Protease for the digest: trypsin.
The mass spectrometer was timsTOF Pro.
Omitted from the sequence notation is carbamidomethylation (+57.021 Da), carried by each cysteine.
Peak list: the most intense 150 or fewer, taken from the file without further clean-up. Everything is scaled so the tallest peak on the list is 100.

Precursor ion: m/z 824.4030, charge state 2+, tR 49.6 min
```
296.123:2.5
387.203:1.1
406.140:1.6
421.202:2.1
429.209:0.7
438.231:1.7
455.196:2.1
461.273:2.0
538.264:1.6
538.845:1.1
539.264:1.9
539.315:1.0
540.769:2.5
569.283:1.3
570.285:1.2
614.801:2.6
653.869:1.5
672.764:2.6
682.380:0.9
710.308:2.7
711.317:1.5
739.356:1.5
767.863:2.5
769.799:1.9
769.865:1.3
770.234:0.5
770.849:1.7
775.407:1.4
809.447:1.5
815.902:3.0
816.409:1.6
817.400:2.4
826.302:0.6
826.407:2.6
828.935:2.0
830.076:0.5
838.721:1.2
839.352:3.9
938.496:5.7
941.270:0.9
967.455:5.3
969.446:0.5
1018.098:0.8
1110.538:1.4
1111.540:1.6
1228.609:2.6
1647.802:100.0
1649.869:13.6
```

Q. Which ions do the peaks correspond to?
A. 538.264 [y4] | 710.308 [y6] | 839.352 [y7] | 967.455 [y8] | 540.769 [y9^2] | 739.356 [y12^2] | 767.863 [y13^2] | 421.202 [b4] | 809.447 [b7] | 938.496 [b8] | 1110.538 [b10] | 815.902 [p-NH3^2] | 1647.802 [p] | 711.317 [y6 13C] | 816.409 [p-NH3^2 13C] | 1111.540 [b10 13C]

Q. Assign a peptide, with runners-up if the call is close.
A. IGYSFIKEGDAYER
Conf.: confident

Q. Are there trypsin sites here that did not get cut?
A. Count: 1. Location: after K7.